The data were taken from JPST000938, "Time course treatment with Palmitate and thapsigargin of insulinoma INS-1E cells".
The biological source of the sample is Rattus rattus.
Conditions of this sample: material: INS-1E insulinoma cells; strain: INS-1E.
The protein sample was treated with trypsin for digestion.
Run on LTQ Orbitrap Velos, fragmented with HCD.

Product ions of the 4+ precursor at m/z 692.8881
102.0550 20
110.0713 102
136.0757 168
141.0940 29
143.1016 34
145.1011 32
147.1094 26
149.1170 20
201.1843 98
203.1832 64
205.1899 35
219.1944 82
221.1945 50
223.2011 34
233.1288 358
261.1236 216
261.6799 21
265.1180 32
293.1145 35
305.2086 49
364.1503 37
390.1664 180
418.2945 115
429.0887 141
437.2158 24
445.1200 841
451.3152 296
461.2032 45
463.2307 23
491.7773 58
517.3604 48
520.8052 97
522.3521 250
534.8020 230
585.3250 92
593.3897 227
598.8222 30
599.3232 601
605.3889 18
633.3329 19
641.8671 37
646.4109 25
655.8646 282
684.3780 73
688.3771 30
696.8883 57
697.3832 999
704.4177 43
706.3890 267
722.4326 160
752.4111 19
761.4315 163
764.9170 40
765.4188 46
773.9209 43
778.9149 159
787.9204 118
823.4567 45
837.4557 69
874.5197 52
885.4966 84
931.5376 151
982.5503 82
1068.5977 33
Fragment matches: 697.3832: b10-H2O^2, 599.3232: b8^2, 233.1288: internal PY-CO, 451.3152: y1, 655.8646: b9^2, 706.3890: b10^2, 522.3521: y2, 534.8020: b7^2, 593.3897: y3, 261.1236: internal PY, 390.1664: internal PYE, 136.0757: imm. Y, 761.4315: b4, 722.4326: y4, 778.9149: b11-H2O^2, 931.5376: b6, 787.9204: b11^2, 418.2945: b1, 110.0713: imm. H, 885.4966: y5, 982.5503: y6, 837.4557: b12^2, 491.7773: y6^2, 874.5197: b5, 305.2086: whole tag, 517.3604: b2, 461.2032: internal PYEA, 704.4177: y4-H2O, 364.1503: internal YEA, 293.1145: internal YE, 1068.5977: b7, 265.1180: internal TY, 688.3771: p-H2O^4, 646.4109: b3, 437.2158: internal IGHE, 261.6799: y2^2, 102.0550: imm. E
Plausible peptides:
  [iTRAQ8plex]-LVEDIGHELTYVLPYEAAK[iTRAQ8plex] (confidence 99%)
Calculated mass: 2767.5258 Da | Precursor mass error: -0.9 ppm | Backbone bonds with an ion: 18 of 18 | From protein: P-type phospholipid transporter (Abca1, A0A8I5ZLK5) | Protein positions: 1198-1216 | Observed mass: 2767.523 Da | Stretches of unproven order: none